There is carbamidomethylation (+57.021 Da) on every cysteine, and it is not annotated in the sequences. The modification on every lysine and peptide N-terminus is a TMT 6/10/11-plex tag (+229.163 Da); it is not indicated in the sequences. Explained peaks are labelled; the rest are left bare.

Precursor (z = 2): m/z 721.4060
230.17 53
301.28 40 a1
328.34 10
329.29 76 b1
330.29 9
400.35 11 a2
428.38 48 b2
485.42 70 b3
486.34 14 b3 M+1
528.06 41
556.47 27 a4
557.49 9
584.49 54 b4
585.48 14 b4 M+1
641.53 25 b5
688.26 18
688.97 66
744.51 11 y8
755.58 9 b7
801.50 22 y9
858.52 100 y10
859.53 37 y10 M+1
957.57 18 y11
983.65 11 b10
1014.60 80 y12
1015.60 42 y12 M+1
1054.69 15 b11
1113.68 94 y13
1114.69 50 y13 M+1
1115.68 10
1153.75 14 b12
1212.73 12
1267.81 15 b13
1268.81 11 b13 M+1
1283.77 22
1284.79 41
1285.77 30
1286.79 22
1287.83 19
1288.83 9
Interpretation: VVGVGGGGGNAVNR, probability 0.99
PTMs: only the fixed ones
Formula: C57[13C]4H105N20[15N]O19
Theoretical neutral mass: 1440.8000 Da
Bond coverage: 11 of 13
Precursor neutral mass: 1440.797 Da

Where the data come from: This one is from Pelagomonas calceolata. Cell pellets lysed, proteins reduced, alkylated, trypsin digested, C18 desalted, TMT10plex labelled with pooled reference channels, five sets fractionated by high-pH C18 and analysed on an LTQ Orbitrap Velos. Sample details: strain: CCMP1756; material: cells; medium: Aquil synthetic seawater; mixed conditions: iron replete, deplete and resupply at high and low light, day and night, plus pooled reference; fraction: 10. Digestion: trypsin. Mass spectrometer: LTQ Orbitrap Velos. Fragmentation method: CID. Fragments were measured at unit resolution, so match them within 0.5 m/z.